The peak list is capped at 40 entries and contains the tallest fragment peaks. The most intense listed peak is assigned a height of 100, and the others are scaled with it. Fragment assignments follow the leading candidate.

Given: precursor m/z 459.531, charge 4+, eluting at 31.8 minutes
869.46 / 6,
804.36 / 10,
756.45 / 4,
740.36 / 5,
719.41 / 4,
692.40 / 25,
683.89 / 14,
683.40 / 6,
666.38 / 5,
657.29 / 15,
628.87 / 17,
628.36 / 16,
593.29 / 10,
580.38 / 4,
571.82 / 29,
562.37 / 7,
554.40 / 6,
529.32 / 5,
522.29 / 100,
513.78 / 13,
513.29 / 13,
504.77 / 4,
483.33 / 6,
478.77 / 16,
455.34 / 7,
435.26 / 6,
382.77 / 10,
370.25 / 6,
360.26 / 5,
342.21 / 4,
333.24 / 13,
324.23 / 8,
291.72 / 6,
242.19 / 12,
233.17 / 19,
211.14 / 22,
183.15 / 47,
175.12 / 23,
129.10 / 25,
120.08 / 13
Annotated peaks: 175.12 -> y1, 183.15 -> a2, 211.14 -> b2, 242.19 -> LK internal, 324.23 -> b3, 342.21 -> y5^2, 370.25 -> LKQ internal, 435.26 -> y7^2, 478.77 -> y8^2, 483.33 -> ILKQ internal, 513.29 -> y9-18^2, 513.78 -> y9-17^2, 522.29 -> y9^2, 529.32 -> y4-17, 562.37 -> b5-18, 571.82 -> y10^2, 580.38 -> b5, 628.36 -> y11^2, 628.87 -> y11^2 13C, 666.38 -> y5-17, 683.89 -> y12-17^2, 692.40 -> y12^2, 756.45 -> y13^2
Peptide: PILKQLVSSSVHSKRR, very high
Elemental formula: C80H143N27O22
Theoretical neutral mass: 1834.0901 Da
Intensity explained: 71%
Taxon: Homo sapiens

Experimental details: Biological source: Homo sapiens. The digesting enzyme was trypsin. Fragmentation | HCD.